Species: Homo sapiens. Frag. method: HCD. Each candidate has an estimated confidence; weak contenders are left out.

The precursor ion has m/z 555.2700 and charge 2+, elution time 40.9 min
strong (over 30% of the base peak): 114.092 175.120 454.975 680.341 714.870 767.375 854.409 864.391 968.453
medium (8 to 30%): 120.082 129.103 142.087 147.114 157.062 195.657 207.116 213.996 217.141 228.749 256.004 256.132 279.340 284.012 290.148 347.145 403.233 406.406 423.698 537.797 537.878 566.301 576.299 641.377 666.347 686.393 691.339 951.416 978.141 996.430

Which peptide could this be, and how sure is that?
#1 [Acetyl]-VNSSNYLDR | very high

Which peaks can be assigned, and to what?
114.09 = a1 | 142.09 = b1 | 175.12 = y1 | 256.13 = b2 | 290.15 = y2 | 403.23 = y3 | 566.30 = y4 | 680.34 = y5 | 767.38 = y6 | 854.41 = y7 | 951.42 = y8-NH3 | 968.45 = y8

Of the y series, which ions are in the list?
y1, y2, y3, y4, y5, y6, y7 and y8.

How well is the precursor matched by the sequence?
Calculated m/z 555.2647 implies an error of +9.5 ppm.

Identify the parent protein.
DEP domain-containing protein 7 (DEPDC7, Q96QD5), residues 243 to 251.